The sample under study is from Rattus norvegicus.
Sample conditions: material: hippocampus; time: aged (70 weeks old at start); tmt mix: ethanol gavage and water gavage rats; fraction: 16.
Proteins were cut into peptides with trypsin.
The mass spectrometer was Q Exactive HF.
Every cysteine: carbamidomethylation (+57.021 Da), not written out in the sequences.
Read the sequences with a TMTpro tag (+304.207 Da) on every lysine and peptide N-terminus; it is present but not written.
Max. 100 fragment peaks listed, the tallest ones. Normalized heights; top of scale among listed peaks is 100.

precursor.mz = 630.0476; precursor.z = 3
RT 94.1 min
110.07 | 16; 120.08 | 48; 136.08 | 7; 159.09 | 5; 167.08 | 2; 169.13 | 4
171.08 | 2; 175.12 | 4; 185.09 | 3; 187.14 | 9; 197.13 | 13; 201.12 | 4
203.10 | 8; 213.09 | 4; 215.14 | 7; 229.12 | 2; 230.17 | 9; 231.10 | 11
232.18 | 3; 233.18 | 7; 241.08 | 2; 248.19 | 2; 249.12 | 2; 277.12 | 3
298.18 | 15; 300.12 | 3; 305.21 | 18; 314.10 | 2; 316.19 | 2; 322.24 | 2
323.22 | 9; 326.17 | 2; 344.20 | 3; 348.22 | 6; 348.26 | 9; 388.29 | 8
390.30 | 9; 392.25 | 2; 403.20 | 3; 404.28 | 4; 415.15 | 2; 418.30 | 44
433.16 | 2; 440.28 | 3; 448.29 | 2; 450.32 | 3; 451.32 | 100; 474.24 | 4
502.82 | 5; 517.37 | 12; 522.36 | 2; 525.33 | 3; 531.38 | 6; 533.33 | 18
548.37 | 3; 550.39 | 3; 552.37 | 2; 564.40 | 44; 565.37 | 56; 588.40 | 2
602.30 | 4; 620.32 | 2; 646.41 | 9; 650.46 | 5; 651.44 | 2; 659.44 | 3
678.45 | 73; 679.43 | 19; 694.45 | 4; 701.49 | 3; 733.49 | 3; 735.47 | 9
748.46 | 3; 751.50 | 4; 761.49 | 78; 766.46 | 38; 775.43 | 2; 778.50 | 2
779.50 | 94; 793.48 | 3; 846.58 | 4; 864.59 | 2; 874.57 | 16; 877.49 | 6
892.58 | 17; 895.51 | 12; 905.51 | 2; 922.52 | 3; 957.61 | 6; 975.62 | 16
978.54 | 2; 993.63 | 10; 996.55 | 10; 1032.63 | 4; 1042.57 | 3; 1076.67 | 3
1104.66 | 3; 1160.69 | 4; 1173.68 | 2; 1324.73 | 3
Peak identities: {"451.32": "y1", "564.40": "y2", "679.43": "y3", "766.46": "y4", "895.51": "y5", "996.55": "y6", "418.30": "b1", "565.37": "b2", "678.45": "b3", "779.50": "b4", "892.58": "b5", "993.63": "b6", "1324.73": "b9", "748.46": "y4-H2O", "877.49": "y5-H2O", "978.54": "y6-H2O", "761.49": "b4-H2O", "874.57": "b5-H2O", "975.62": "b6-H2O", "1104.66": "b7-H2O", "390.30": "a1", "650.46": "a3", "751.50": "a4", "864.59": "a5", "187.14": "int(LT-CO)", "197.13": "int(LT-H2O)", "201.12": "int(DL-CO)", "203.10": "int(TE-CO)", "213.09": "int(TE-H2O)", "215.14": "int(LT)", "229.12": "int(DL)", "231.10": "int(TE)", "298.18": "int(TLT-H2O)", "316.19": "int(TLT)", "433.16": "int(TESD)", "120.08": "F immonium", "305.21": "cleaved tag"}
Call: IFLTLTESDLK
How sure: 0.99
Alternative assignments: n/a
Mods: only the fixed ones; Calculated monoisotopic mass: 1887.1214 Da; Cleavages seen: 10 of 10; Source protein: Ankyrin repeat and SAM domain-containing protein 3 (Anks3, Q5M9H0); Taxon: Rattus norvegicus; Measured neutral mass: 1887.121 Da